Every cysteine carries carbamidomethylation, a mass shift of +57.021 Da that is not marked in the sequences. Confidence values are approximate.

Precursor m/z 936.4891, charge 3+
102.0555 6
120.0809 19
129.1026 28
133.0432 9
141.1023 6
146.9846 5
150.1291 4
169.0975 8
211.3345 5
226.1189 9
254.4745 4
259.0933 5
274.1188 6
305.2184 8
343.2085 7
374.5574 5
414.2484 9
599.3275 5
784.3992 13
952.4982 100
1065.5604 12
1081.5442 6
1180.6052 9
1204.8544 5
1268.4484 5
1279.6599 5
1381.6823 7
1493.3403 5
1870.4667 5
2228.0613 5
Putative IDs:
- AGLKPEQVEEVVFGCVLPAGQGQAPAR [strong]
Mods: only the fixed ones
Theoretical neutral mass: 2806.4436 Da
Mass error: +0.7 ppm
Backbone bonds with an ion: 10 of 26
Source protein: Acetyl-CoA C-acyltransferase (H16_A0170, Q0KF99)
Residues: 41-67
Taxon: Cupriavidus necator
Measured neutral mass: 2806.445 Da
Residues whose order the peaks leave open: A1-E9, G14-V16, L17-A19, G20-Q21, G22-Q23, P25-R27
What each peak is:
- 952.4982: b9+
- 120.0809: imm. F
- 784.3992: y8+
- 1065.5604: y11+
- 414.2484: y4+
- 1180.6052: b11+
- 133.0432: imm. C(cam)
- 226.1189: PAG internal
- 169.0975: PA internal
- 343.2085: y3+
- 1381.6823: y14+
- 1081.5442: b10+
- 141.1023: PA-CO internal
- 102.0555: imm. E
- 1279.6599: b12+
- 599.3275: y6+

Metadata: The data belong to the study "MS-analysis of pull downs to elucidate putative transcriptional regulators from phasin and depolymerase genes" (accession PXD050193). Species: Cupriavidus necator H16. Recorded for this sample: strain: Re2058/pCB113 (derived from H16); material: promoter pull-down eluate from crude protein extract; medium: mineral salts medium with canola oil and urea; treatment: promoter DNA pull-down. Proteins were proteolysed with trypsin. Which instrument? Q Exactive HF. Note that fragments of known charge are reported as if singly charged.